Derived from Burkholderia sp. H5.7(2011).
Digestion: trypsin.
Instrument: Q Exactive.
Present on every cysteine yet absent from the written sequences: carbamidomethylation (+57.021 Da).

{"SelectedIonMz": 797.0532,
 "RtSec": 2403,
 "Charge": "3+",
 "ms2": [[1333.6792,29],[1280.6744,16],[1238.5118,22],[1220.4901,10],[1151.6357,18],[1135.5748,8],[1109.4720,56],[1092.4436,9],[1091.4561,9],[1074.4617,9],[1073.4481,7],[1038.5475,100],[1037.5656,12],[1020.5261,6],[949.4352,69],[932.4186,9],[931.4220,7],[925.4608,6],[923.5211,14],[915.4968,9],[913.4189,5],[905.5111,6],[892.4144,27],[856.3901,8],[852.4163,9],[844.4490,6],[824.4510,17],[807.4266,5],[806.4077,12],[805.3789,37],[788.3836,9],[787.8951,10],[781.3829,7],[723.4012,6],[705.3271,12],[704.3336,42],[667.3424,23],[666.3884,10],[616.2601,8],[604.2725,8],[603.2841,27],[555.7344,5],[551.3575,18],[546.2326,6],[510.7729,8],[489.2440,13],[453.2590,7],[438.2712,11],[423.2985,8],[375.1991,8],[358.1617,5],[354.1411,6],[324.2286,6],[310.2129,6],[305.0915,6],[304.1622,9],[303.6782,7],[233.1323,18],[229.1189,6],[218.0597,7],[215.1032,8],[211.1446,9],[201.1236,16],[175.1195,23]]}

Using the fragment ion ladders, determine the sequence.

The precursor is at m/z 797.0532, its charge is 3+, and its neutral mass is 2388.138 Da.

From the C-terminus, the y series, with water plus one proton (19.018) as its origin:
y1 175.1195: +156.1017 = R
y2 304.1622: +129.0427 = E
y3 375.1991: +71.0369 = A
y4 489.2440: +114.0449 = N
y5 603.2841: +114.0401 = N
y6 704.3336: +101.0495 = T
y7 805.3789: +101.0453 = T
y8 892.4144: +87.0355 = S
y9 949.4352: +57.0208 = G
y10 1109.4720: +160.0368 = C(+57.02)
y11 1238.5118: +129.0398 = E
How far from the last y ion to MH+? 1150.63 = an unassigned stretch

b ladder from the N-terminus, baseline proton = 1.007:
b2 211.1446: +210.1373 = a gap consistent with L/I + P
b3 324.2286: +113.0840 = L/I
b4 423.2985: +99.0699 = V
b5 551.3575: +128.0590 = Q
b6 666.3884: +115.0309 = a mass that would fit D
b7 723.4012: +57.0128 = G
b8 824.4510: +101.0498 = T
b9 923.5211: +99.0701 = V
b10 1038.5475: +115.0264 = D
b11 1151.6357: +113.0882 = L/I
b12 1280.6744: +129.0387 = E

That gives [210.1373]LVQ[115.0309]GTVDLECGSTTNNAER; these steps do not settle the rest. Leu and Ile weigh the same, so both are written L.

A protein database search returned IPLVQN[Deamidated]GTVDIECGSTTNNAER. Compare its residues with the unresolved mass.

IP accounts for the 210.1373 gap (calc. 210.137).
N[Deamidated] accounts for the 115.0309 gap (calc. 115.027).
The whole peptide comes to 2388.123 Da, against 2388.138 measured.

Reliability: confident
Identified fragments: 175.1195: y(1), 201.1236: internal TV, 211.1446: b(2), 215.1032: internal VD, 218.0597: internal CG, 229.1189: internal DI, 304.1622: y(2), 305.0915: internal CGS, 310.2129: internal PLV, 324.2286: b(3), 358.1617: internal DIE, 375.1991: y(3), 423.2985: b(4), 438.2712: internal PLVQ, 489.2440: y(4), 546.2326: y(10)-H2O^2+, 551.3575: b(5), 603.2841: y(5), 666.3884: b(6), 704.3336: y(6), 723.4012: b(7), 805.3789: y(7), 807.4266: b(8)-NH3, 824.4510: b(8), 892.4144: y(8), 905.5111: b(9)-H2O, 923.5211: b(9), 931.4220: y(9)-H2O, 932.4186: y(9)-NH3, 949.4352: y(9), 1038.5475: b(10), 1091.4561: y(10)-H2O, 1092.4436: y(10)-NH3, 1109.4720: y(10), 1151.6357: b(11), 1220.4901: y(11)-H2O, 1238.5118: y(11), 1280.6744: b(12)